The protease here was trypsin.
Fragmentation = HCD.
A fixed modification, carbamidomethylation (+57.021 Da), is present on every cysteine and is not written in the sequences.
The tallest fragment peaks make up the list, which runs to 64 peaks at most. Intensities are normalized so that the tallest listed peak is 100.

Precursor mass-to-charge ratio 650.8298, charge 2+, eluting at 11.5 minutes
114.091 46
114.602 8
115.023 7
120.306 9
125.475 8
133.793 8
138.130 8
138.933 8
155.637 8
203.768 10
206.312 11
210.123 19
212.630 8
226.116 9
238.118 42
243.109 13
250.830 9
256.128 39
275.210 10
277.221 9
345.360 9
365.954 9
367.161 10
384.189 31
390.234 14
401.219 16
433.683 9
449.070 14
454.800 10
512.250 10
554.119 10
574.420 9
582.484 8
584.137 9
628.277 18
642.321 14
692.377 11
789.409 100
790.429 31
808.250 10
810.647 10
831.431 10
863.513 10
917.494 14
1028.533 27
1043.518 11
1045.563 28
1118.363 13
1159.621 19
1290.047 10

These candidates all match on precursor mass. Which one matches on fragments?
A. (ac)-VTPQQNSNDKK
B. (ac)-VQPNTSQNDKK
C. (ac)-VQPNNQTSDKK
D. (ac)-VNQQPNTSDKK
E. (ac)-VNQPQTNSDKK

Option: D; peptide: (ac)-VNQQPNTSDKK. Matched b and y ions by option: 2 for A, 2 for B, 2 for C, 6 for D and 4 for E.

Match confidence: strong, 95%
Peak assignments:
- y7, 789.409
- a1, 114.091
- b2-H2O, 238.118
- b2, 256.128
- b3, 384.189
- y3, 390.234
- prec-NH3++, 642.321
- y2, 275.210
- b4, 512.250
- b3-NH3, 367.161